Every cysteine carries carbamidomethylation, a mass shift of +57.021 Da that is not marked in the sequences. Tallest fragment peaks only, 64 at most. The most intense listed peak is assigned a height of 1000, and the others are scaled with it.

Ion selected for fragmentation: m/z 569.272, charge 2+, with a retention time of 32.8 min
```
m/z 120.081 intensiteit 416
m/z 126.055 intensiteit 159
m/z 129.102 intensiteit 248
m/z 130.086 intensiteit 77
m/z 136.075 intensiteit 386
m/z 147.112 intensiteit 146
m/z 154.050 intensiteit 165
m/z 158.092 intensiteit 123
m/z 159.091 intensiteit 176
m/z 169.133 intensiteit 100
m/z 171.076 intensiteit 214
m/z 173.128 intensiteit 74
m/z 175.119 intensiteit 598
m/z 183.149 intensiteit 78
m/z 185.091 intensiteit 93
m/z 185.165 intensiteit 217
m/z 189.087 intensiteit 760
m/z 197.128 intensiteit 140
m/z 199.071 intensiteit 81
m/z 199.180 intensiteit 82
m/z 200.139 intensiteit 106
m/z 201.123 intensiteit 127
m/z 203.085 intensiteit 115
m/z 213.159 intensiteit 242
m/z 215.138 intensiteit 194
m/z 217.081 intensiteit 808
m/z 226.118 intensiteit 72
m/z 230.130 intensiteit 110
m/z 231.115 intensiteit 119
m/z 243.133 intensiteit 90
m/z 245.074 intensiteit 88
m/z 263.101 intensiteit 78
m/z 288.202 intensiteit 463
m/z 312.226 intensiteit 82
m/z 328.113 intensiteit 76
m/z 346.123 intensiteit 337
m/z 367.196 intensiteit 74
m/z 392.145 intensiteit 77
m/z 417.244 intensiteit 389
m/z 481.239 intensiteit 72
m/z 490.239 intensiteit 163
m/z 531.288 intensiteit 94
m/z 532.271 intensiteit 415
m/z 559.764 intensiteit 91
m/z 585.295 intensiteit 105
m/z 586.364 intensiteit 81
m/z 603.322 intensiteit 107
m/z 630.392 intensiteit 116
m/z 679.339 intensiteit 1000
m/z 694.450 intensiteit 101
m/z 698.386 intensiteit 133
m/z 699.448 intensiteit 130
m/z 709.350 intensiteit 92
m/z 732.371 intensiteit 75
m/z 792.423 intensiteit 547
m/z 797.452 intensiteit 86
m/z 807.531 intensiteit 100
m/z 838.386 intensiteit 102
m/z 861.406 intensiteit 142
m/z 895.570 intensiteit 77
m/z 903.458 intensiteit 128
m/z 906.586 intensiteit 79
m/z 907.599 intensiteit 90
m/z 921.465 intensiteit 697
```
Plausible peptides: {"SQ[Deamidated]ELFDEIR": "very high"}
Mods: deamidation on Q2
Formula: C49H76N12O19
Share of listed intensity explained: 58%
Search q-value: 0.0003
Organism: Homo sapiens
Neutral mass: 1136.529 Da
Peak labels: y5 = 679.339; b2 = 217.081; a2 = 189.087; y7 = 921.465; y1 = 175.119; y6 = 792.423; y2 = 288.202; F immonium = 120.081; y4 = 532.271; y3 = 417.244; b3 = 346.123; int(EL-CO) = 215.138; y7-H2O = 903.458; y1-NH3 = 158.092; int(EL) = 243.133; int(DE) = 245.074; b2-H2O = 199.071; int(FD) = 263.101; int(FDE) = 392.145; b3-H2O = 328.113

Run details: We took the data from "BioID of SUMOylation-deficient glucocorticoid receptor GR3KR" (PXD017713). Species of origin: Homo sapiens. Conditions of this sample: strain: Flp-In 293 T-REx; material: cells; genotype: BirA*-GR3KR SUMOylation-deficient glucocorticoid receptor (K277,293,703R), tetracycline-inducible; treatment: dexamethasone; time: 6 h; extract: Strep-Tactin biotin pull-down. The digesting enzyme was trypsin. MS2 spectra: HCD, acquired on LTQ Orbitrap Elite.